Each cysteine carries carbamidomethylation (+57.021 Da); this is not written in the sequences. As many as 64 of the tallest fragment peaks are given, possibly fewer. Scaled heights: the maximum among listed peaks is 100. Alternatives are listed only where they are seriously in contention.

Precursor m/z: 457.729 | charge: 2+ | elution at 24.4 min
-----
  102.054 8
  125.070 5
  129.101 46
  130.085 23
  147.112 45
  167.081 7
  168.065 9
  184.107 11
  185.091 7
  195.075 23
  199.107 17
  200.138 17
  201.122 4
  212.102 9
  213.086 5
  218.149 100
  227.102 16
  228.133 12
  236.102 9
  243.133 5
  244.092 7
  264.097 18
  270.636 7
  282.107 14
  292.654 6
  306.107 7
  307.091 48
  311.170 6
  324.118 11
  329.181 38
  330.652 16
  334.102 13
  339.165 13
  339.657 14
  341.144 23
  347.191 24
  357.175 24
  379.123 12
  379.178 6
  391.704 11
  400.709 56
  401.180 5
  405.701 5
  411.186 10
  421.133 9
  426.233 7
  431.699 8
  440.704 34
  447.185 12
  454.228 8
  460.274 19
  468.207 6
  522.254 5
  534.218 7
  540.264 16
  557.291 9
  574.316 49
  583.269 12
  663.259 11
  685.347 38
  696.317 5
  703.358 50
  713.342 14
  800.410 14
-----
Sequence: NPENLEAK (prob. 0.99)
Elemental formula: C38H63N11O15
Explained intensity: 67%
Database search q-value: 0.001
Observed mass: 913.443 Da
Cleavage: one end was not made by the enzyme
Fragment annotation: {"147.112": "y1", "218.149": "y2", "347.191": "y3", "460.274": "y4", "574.316": "y5", "703.358": "y6", "800.410": "y7", "400.709": "y7(2+)", "212.102": "b2", "341.144": "b3", "129.101": "y1-H2O", "130.085": "y1-NH3", "200.138": "y2-H2O", "201.122": "y2-NH3", "329.181": "y3-H2O", "557.291": "y5-NH3", "685.347": "y6-H2O", "391.704": "y7-H2O(2+)", "195.075": "b2-NH3", "324.118": "b3-NH3", "184.107": "a2", "199.107": "int(PE-CO)", "227.102": "int(PE)", "228.133": "int(NL)", "243.133": "int(LE)", "244.092": "int(EN)", "339.165": "int(ENL-H2O)", "357.175": "int(ENL)", "454.228": "int(PENL)", "583.269": "int(PENLE)", "102.054": "imm(E)"}

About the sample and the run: Origin (species): Flavobacterium johnsoniae UW101. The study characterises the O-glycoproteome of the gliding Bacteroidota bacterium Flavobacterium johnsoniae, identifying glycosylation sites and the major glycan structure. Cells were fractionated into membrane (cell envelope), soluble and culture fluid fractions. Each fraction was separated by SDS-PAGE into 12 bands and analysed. The sample: strain: UW101; material: soluble fraction; extract: SDS-PAGE gel bands, trypsin digest. Proteolytic enzyme: trypsin. Measured on Orbitrap Fusion Lumos.